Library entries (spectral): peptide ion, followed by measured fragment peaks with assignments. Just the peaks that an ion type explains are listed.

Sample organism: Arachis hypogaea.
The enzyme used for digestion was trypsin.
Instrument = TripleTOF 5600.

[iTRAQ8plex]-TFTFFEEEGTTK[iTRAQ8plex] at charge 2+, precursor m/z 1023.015
406.268	2	b1
525.335	2	a2
535.335	1	y2-NH3
552.361	3	y2
636.372	2	b3-H2O
654.382	2	b3
692.414	1	y4-H2O
773.451	2	a4
783.432	2	b4-H2O
801.451	6	b4
839.477	3	y5
948.513	2	b5
968.523	5	y6
1077.570	3	b6
1097.569	2	y7
1206.579	2	b7
1335.621	3	b8
1492.733	2	y10
2045.069	100	parent
Certainty: 0.99

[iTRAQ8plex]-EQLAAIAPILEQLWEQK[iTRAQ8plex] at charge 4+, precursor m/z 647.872
353.180	7	internal LEQ-H2O
371.191	18	internal LEQ
434.255	44	b1
453.267	14	internal PILE
562.308	100	b2
562.341	25	y2-NH3
579.371	36	y2
675.391	67	b3
708.415	26	y3
746.425	46	b4
789.470	8	a5
817.465	83	b5
894.490	23	y4
930.540	13	b6
Certainty: 0.99

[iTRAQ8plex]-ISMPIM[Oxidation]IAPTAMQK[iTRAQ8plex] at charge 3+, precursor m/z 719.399
305.214	61	whole tag
418.290	55	b1
451.325	100	y1
487.314	34	b2-H2O
505.330	30	b2
608.373	22	a3
636.361	83	b3
781.461	21	y4
846.515	35	b5
979.540	32	y6
993.531	22	b6
Certainty: 0.99

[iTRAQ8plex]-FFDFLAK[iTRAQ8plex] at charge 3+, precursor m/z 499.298
305.210	17	whole tag
424.286	19	a1
451.317	52	y1
452.282	41	b1
522.360	43	y2
599.348	17	b2
714.384	100	b3
833.457	15	a4
861.445	27	b4
974.536	7	b5
Certainty: 0.99

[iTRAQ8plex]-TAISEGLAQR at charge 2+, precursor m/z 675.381
175.117	100	y1
286.151	25	y2-NH3
305.214	42	whole tag
357.194	28	y3-NH3
406.253	45	b1
459.285	33	b2-H2O
477.304	37	b2
527.287	23	y5-NH3
544.317	86	y5
590.391	42	b3
863.479	25	b6
873.471	42	y8
944.514	57	y9
976.565	33	b7
Certainty: 0.99